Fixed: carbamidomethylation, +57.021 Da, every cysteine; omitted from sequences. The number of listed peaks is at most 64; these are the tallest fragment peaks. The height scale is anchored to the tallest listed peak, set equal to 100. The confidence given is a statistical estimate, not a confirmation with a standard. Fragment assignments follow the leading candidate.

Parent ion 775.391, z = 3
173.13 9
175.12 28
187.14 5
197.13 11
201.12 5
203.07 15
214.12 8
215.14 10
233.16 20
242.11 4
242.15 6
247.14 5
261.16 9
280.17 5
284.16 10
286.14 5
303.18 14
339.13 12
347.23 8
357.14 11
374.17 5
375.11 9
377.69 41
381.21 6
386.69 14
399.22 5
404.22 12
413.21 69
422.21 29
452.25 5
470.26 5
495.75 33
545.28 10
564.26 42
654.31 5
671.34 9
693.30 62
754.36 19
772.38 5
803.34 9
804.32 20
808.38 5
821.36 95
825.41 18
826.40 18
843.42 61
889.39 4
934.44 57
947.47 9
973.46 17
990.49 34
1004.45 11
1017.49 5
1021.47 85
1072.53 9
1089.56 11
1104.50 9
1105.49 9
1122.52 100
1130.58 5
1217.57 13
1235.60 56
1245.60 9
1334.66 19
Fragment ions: 173.13 internal-SL-CO, 175.12 y_1, 187.14 internal-LT-CO, 197.13 internal-LT-H2O, 201.12 internal-SL, 203.07 internal-SD, 215.14 internal-LT, 242.11 b_2-NH3, 242.15 internal-LQ, 247.14 internal-FV, 303.18 y_2, 357.14 b_3-NH3, 374.17 b_3, 377.69 b_7-H2O 2+, 386.69 b_7 2+, 399.22 internal-PSLT, 404.22 y_3, 413.21 b_8-H2O 2+, 422.21 b_8 2+, 470.26 internal-PSLTA, 495.75 b_9 2+, 545.28 b_10 2+, 564.26 y_4, 654.31 b_6-NH3, 671.34 b_6, 693.30 y_5, 754.36 b_7-H2O, 772.38 b_7, 803.34 y_6-H2O, 804.32 y_6-NH3, 821.36 y_6, 825.41 b_8-H2O, 826.40 b_8-NH3, 843.42 b_8, 934.44 y_7, 973.46 b_9-NH3, 990.49 b_9, 1004.45 y_8-NH3, 1021.47 y_8, 1072.53 b_10-NH3, 1089.56 b_10, 1104.50 y_9-H2O, 1105.49 y_9-NH3, 1122.52 y_9, 1235.60 y_10, 1334.66 y_11
Candidate: [Carbamyl]-KSDPSLTAFVLTSLQECTQR
Estimated confidence: probable
Modified residues: carbamylation on the N-terminus
Chemical formula: C98H162N28O35S
Share of listed intensity explained: 88%
Cleavages seen: 15 of 19
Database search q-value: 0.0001
Precursor neutral mass: 2323.151 Da
Residues the ladder does not order: K1-D3, P4-L6

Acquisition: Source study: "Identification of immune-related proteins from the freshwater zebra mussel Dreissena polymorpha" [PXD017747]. Source species: Dreissena polymorpha. The peptides result from digestion with trypsin. The measurements were made on Q Exactive HF.